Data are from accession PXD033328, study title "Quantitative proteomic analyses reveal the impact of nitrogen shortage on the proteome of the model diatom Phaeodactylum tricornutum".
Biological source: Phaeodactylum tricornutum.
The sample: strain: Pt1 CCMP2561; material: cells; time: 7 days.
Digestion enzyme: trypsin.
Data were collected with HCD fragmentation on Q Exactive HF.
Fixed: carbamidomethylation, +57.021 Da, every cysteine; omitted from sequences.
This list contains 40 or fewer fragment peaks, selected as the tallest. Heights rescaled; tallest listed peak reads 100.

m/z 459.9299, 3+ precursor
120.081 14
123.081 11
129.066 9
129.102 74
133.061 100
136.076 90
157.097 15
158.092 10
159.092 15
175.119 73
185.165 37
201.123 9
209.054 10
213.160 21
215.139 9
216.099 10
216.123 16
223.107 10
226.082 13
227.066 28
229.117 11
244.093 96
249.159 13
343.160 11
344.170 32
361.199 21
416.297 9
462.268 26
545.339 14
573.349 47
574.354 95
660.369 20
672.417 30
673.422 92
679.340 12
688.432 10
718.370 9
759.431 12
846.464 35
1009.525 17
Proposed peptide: GVVLYSVDELRK - 0.99
Modifications: none
Theoretical neutral mass: 1376.7664 Da
Error: +1.1 ppm
Share of listed intensity explained: 24%
Bond coverage: 7 of 11
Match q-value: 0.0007
Taxon: Phaeodactylum tricornutum
Residues the ladder does not order: G1-V2, V3-L4, L10-K12
What each peak is: a2 129.102, Imm-Y 136.076, b2 157.097, y3 416.297, y4 545.339, y5 660.369, y6 759.431, y7 846.464, y8 1009.525